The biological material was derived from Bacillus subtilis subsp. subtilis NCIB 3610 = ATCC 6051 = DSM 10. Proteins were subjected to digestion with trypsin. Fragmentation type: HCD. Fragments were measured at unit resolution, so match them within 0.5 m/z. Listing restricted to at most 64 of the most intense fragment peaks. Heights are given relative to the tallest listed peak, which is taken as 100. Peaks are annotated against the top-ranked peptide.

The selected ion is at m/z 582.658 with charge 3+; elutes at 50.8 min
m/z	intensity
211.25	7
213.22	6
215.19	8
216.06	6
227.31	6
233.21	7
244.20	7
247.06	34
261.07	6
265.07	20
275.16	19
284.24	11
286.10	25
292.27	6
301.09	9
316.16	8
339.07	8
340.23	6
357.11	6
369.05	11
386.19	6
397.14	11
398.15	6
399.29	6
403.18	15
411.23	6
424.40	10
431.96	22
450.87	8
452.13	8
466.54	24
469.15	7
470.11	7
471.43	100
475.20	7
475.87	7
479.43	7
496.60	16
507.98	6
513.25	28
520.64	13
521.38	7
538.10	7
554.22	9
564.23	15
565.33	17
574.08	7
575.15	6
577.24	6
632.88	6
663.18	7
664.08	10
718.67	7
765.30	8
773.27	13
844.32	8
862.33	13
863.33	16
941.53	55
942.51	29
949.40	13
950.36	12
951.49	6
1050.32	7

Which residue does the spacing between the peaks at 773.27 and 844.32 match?
The spacing of 71.05 matches alanine (A), whose residue mass is 71.04.

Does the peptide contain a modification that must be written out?
No modifications to list.

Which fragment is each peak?
  265.07 a2
  275.16 b2-H2O
  286.10 y2-NH3
  403.18 b7(2+) or b3-H2O
  471.43 y8(2+)
  513.25 y4
  520.64 y9(2+)
  773.27 y6
  844.32 y7
  941.53 y8
  942.51 y8 iso1

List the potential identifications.
  EYQGDLVPAFLPLKR 99%

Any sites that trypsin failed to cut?
Uncut after K14; total 1.

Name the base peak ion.
The signal at m/z 471.43 is annotated y8(2+): the last 8 residues (PAFLPLKR), charge 2+.

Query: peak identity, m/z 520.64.
m/z 520.64 is labelled y9(2+), which refers to the last 9 residues (VPAFLPLKR), charge 2+.

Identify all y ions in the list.
y4, y6, y7, y8 and y9.